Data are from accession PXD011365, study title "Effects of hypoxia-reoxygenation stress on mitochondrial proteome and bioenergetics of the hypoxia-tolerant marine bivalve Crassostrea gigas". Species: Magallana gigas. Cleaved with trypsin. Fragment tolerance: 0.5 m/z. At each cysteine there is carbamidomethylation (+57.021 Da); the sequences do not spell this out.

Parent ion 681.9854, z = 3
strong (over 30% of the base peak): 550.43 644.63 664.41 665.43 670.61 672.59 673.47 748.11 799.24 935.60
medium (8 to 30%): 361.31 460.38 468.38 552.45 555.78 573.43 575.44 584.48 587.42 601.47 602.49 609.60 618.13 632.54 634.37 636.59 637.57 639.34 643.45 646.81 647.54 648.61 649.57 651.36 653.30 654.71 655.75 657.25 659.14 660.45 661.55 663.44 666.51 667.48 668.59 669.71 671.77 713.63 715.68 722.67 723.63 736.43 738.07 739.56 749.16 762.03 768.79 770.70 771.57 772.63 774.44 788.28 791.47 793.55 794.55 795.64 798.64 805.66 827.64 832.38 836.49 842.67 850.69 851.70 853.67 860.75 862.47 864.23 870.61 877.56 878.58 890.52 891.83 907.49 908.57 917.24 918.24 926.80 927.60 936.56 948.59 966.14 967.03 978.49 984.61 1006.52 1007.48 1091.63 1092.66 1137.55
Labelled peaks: 665.43 y5 | 748.11 b12^2 | 935.60 b15^2 | 550.43 y4 | 1006.52 b8 | 666.51 y5+i | 877.56 b7 | 722.67 y11^2 | 601.47 b5 | 907.49 y7 | 793.55 y6 | 878.58 b7+i | 1007.48 b8+i | 584.48 y9^2 | 890.52 y7-NH3 | 468.38 b4-H2O | 1137.55 b9
Rank 1: VTREDFEEMNKDLFDR
Confidence: 0.99
Modifications: none; Chemical formula: C87H134N24O31S; Calculated monoisotopic mass: 2042.9368 Da; Precursor mass error: -1.2 ppm; Matched intensity: 22%; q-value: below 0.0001